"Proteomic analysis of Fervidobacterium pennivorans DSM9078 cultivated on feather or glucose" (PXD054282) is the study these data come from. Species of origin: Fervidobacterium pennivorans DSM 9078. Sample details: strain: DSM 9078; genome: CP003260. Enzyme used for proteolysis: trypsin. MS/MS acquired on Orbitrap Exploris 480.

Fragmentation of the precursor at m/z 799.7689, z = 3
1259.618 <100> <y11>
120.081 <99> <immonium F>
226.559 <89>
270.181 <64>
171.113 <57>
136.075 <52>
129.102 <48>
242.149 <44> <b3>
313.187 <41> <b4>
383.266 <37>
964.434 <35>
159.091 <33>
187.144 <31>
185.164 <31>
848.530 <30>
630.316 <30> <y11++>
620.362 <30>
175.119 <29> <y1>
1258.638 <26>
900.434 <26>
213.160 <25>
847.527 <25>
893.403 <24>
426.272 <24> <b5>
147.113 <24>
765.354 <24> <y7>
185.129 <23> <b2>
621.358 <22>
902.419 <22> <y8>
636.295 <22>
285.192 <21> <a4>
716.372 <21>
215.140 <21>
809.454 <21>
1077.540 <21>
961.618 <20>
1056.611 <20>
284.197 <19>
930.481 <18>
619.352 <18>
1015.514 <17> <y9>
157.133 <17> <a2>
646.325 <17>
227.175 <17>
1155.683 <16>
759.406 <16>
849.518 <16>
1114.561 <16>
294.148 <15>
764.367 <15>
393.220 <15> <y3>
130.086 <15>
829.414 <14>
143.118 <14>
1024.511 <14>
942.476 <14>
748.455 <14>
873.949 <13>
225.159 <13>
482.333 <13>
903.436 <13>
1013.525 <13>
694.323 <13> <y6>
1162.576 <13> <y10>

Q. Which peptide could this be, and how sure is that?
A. LAGAILLTSQGIPFLHAGQ[+0.9840]DFAR [95%]

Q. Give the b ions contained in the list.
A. b2, b3, b4 and b5.

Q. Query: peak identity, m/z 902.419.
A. The peak at m/z 902.419 is assigned to y8, which represents the last 8 residues (HAGQDFAR), charge 1+.

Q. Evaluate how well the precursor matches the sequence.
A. theoretical_mz=799.7690; error=-0.1 ppm.

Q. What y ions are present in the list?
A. y1, y3, y6, y7, y8, y9, y10 and y11.